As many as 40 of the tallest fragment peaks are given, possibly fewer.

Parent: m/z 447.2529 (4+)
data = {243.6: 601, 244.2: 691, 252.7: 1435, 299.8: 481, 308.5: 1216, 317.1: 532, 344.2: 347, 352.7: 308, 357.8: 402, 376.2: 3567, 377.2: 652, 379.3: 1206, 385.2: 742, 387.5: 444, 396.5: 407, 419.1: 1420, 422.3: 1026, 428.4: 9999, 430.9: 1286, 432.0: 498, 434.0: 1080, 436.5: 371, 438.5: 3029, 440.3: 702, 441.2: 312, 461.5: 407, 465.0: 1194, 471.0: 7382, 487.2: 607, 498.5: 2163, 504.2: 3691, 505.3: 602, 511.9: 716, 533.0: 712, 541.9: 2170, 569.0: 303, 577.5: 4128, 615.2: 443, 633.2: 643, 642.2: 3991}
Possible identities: {"[+229.1629]-PHSYPALSAEQK[+229.1629]": 0.99}
Mods: a TMT 6/10/11-plex tag on the N-terminus and a TMT 6/10/11-plex tag on K12
Precursor error: -0.1 ppm
Matched intensity: 36%
Cleavages seen: 5 of 11
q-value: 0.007
Annotation: [(252.7, "y2++"), (376.2, "y1"), (377.2, "y1 M+1"), (498.5, "b7++"), (504.2, "y2"), (505.3, "y2 M+1"), (541.9, "b8++"), (577.5, "b9++"), (642.2, "b10++")]

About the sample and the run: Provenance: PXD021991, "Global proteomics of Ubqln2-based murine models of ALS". Species listed for the study: Homo sapiens and Mus musculus. Protein cleavage by trypsin. Tandem mass spectra were obtained by CID. Fragments were measured at unit resolution, so match them within 0.5 m/z.